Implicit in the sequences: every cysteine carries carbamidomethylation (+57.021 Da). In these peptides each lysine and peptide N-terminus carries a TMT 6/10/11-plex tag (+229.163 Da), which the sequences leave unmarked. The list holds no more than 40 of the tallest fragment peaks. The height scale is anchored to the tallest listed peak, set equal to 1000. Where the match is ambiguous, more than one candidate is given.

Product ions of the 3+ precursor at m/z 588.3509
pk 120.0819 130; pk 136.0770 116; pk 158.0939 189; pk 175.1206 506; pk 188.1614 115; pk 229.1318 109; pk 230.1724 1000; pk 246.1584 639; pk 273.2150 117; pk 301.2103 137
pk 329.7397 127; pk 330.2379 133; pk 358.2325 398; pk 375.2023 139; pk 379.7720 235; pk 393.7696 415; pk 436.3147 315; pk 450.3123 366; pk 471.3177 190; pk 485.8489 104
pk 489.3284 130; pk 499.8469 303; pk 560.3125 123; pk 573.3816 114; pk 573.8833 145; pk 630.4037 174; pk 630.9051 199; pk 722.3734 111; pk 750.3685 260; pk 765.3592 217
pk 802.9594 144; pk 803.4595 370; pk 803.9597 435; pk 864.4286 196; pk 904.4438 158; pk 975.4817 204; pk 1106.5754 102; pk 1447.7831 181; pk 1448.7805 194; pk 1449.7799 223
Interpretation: AKQIVFNEEAR - confident, 99%
Formula: C73[13C]8H133N19[15N]2O22 | Explained intensity: 55% | Bonds covered: 10 of 10 | Residues the ladder does not order: none
Marked peaks:
175.1206,y1
246.1584,y2
375.2023,y3
765.3592,y6
864.4286,y7
301.2103,b1
329.7397,b2++
393.7696,b3++
450.3123,b4++
499.8469,b5++
573.3816,b6++
630.4037,b7++
158.0939,y1-NH3
229.1318,y2-NH3
273.2150,a1
120.0819,Imm-F
230.1724,intact tag
573.8833,b6++ 13C
630.9051,b7++ 13C

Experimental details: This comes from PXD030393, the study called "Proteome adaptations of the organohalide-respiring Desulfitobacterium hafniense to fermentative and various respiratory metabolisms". Taxonomy: Desulfitobacterium hafniense DCB-2. Protease for the digest: trypsin. Instrument: Orbitrap Fusion Lumos (fragmentation by HCD).